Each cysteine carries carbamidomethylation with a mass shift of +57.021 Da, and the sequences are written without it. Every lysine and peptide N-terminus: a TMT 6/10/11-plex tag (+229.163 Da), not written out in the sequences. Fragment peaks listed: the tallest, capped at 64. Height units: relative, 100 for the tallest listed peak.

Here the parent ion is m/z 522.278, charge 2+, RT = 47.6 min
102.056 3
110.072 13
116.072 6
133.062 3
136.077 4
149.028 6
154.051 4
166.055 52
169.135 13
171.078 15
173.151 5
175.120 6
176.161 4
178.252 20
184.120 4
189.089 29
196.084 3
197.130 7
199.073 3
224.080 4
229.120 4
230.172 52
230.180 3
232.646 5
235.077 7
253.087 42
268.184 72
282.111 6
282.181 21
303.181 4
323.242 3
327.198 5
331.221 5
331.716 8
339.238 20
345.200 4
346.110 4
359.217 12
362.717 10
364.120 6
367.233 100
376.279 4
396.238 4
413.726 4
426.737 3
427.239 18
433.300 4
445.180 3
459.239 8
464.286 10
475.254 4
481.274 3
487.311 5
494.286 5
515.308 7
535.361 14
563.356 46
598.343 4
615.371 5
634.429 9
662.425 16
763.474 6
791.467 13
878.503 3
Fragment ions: 166.06 is y1, 253.09 is y2, 367.23 is b1, 464.29 is b2, 563.36 is b3, 662.43 is b4, 331.72 is b4^2, 791.47 is b5, 396.24 is b5^2, 878.50 is b6, 189.09 is y2-64, 235.08 is y2-18, 364.12 is y3-18, 339.24 is a1, 535.36 is a3, 634.43 is a4, 763.47 is a5, 169.14 is internal PV-28, 197.13 is internal PV, 229.12 is internal VE, 102.06 is immonium E, 110.07 is immonium H, 230.17 is whole tag
Leading candidate: HPVVESM(ox) [99%]
PTMs: oxidation on M7 | Elemental formula: C42[13C]4H75N10[15N]O14S | Theoretical neutral mass: 1042.5320 Da | Share of listed intensity explained: 60% | Bond coverage: 6 of 6 | From protein: DNA mismatch repair protein MutS (mutS, Q24X61) | Organism: Desulfitobacterium hafniense | Measured neutral mass: 1042.541 Da | Peptide ends: one end was not made by the enzyme

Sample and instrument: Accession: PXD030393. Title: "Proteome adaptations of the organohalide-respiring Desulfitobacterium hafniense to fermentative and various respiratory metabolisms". The sample was sourced from Desulfitobacterium hafniense DCB-2. The sample: strain: DCB-2; material: cells; extract: OFF-Gel peptide fraction; fraction: 04. The peptides result from digestion with trypsin. Peptides were fragmented with HCD and the spectra were recorded on Orbitrap Fusion Lumos.